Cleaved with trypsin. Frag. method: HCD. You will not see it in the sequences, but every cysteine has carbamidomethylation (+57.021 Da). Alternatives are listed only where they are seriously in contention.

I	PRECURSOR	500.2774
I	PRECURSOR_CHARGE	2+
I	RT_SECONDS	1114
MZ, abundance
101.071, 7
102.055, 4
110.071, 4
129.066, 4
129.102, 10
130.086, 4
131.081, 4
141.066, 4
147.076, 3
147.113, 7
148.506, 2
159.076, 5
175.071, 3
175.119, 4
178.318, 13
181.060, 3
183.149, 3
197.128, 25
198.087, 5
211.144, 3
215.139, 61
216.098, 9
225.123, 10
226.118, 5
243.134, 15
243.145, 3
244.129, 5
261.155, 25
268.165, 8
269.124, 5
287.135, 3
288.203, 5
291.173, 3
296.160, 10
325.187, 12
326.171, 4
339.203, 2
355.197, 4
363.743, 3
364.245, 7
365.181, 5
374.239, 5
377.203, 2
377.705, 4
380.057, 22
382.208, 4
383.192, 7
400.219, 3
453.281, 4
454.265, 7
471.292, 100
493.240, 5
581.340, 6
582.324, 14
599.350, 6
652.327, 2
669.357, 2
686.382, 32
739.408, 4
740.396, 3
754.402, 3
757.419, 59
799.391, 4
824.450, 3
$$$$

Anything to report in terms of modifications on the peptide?
No modification to report.

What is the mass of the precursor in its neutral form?
Result 998.540 Da; calc: (m/z − 1.00728) × 2.

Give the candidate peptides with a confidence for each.
ELASQPLNK (99%)

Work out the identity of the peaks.
ion	m/z
imm(Q)	101.071
a1	102.055
y1-H2O	129.102
y1-NH3	130.086
internal-AS-CO	131.081
internal-AS-H2O	141.066
y1	147.113
internal-AS	159.076
internal-PL-CO	183.149
internal-SQ-H2O	198.087
internal-PL	211.144
a2	215.139
internal-SQ	216.098
b2-H2O	225.123
internal-QP	226.118
b2	243.134
y2-H2O	243.145
y2-NH3	244.129
y2	261.155
internal-ASQ-H2O	269.124
internal-ASQ	287.135
b3-H2O	296.160
internal-PLN	325.187
internal-QPL	339.203
y3	374.239
b4-H2O	383.192
internal-LASQ	400.219
y4-H2O	453.281
y4-NH3	454.265
y4	471.292
y5-NH3	582.324
y5	599.350
y6-NH3	669.357
y6	686.382
y7-NH3	740.396
y7	757.419

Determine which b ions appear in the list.
b2.

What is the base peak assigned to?
m/z 471.292 is identified as y4, representing the last 4 residues (PLNK), charge 1+.

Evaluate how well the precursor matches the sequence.
The calculated m/z comes out at 500.2771, for an error of +0.6 ppm.

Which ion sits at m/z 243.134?
mz=243.134; ion=b2; description=the first 2 residues (EL), charge 1+